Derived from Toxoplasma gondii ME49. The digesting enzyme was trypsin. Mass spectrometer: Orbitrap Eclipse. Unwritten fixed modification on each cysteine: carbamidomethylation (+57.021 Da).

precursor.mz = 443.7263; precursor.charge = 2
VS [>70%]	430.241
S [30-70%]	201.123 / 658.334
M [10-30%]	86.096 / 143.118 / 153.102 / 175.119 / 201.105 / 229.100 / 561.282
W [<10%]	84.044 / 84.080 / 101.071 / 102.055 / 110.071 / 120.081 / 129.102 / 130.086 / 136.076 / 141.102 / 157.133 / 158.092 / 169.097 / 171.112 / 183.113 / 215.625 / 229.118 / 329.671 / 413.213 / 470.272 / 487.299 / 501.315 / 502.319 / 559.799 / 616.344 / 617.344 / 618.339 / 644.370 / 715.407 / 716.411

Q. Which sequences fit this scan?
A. DLPMPASR (almost certain)

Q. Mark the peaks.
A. immonium L/I 86.10 | PA-CO internal 141.10 | y(1)-NH3 158.09 | PA internal 169.10 | y(1) 175.12 | PM-CO internal 201.11 | a(2) 201.12 | y(4)++ 215.63 | PM internal 229.10 | b(2) 229.12 | y(6)++ 329.67 | y(4)-NH3 413.21 | y(4) 430.24 | y(5) 561.28 | y(6) 658.33

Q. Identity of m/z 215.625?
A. That peak, m/z 215.625, is y(4)++: the last 4 residues (PASR), charge 2+.

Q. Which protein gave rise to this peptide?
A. Uncharacterized protein (TGME49_257430, A0A125YXV7), residues 1660 to 1667.

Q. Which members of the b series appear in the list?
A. b2.